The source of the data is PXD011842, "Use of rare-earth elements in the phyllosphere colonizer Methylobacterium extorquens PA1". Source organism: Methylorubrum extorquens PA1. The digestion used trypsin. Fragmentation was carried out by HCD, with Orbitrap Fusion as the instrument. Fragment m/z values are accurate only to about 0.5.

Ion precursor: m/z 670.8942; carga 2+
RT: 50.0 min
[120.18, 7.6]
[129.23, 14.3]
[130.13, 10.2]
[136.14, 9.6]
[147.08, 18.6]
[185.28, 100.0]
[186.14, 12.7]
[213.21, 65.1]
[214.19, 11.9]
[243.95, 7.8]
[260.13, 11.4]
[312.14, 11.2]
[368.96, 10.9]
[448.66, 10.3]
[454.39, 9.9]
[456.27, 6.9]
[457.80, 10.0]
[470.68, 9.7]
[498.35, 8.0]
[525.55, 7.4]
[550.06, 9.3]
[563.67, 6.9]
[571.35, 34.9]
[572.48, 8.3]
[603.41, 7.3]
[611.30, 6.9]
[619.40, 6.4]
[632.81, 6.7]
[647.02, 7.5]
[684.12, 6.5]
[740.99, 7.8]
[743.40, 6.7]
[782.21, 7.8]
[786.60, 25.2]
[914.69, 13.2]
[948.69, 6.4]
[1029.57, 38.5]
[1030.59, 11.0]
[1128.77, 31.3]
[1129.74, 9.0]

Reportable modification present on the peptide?
Modifications to report: none.

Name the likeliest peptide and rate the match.
IVVDQSQPTLIK - 99%

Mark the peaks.
- 129.23: y1-18
- 147.08: y1
- 185.28: a2
- 213.21: b2
- 260.13: y2
- 312.14: b3
- 456.27: y4-18
- 457.80: y8^2+
- 571.35: y5
- 572.48: y5 M+1
- 786.60: y7
- 914.69: y8
- 1029.57: y9
- 1030.59: y9 M+1
- 1128.77: y10
- 1129.74: y10 M+1

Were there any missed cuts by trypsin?
The peptide contains none.

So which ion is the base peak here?
Peak at m/z 185.28, assigned a2: the first 2 residues (IV), charge 1+, minus CO.